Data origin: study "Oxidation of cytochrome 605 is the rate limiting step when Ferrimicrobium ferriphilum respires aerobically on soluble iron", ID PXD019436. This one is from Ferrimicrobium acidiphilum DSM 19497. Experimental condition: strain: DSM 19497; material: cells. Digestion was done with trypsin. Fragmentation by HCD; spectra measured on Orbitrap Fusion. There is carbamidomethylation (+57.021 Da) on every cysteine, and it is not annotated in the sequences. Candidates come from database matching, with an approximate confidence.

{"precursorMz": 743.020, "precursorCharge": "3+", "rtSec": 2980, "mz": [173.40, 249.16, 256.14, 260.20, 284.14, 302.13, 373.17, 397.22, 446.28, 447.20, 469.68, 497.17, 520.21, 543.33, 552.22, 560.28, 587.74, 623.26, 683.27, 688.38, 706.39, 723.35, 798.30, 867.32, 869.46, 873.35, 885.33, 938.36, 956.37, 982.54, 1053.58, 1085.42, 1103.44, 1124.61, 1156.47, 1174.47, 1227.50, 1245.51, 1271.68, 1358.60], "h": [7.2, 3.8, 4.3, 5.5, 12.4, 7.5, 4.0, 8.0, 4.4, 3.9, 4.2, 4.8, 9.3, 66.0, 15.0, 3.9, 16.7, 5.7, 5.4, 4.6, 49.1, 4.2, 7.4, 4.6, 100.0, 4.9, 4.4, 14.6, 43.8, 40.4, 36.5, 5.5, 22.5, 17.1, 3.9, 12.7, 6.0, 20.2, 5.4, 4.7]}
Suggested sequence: SDVAM[+15.9949]YDSAFAALYYPWIK (very strong)
Modified residues: oxidation on M5
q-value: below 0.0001
From protein: Phage tail sheath protein (FEAC_28460, A0A0D8FR14)
Position in protein: 304-322
Order not fixed by the main ion series: S1-V3, I18-K19
Peak identities:
internal PW-CO: 256.14
y_2+: 260.20
internal PW: 284.14
b_3+: 302.13
b_4+: 373.17
internal PWI: 397.22
y_3+: 446.28
internal YPW: 447.20
internal AM[+15.9949]YD: 497.17
b_5+: 520.21
y_4+: 543.33
internal YPWI: 560.28
b_6+: 683.27
y_5+: 706.39
b_7+: 798.30
b_8-H2O+: 867.32
y_6+: 869.46
b_8+: 885.33
b_9-H2O+: 938.36
b_9+: 956.37
y_7+: 982.54
y_8+: 1053.58
b_10-H2O+: 1085.42
b_10+: 1103.44
y_9+: 1124.61
b_11-H2O+: 1156.47
b_11+: 1174.47
b_12-H2O+: 1227.50
b_12+: 1245.51
y_10+: 1271.68
b_13+: 1358.60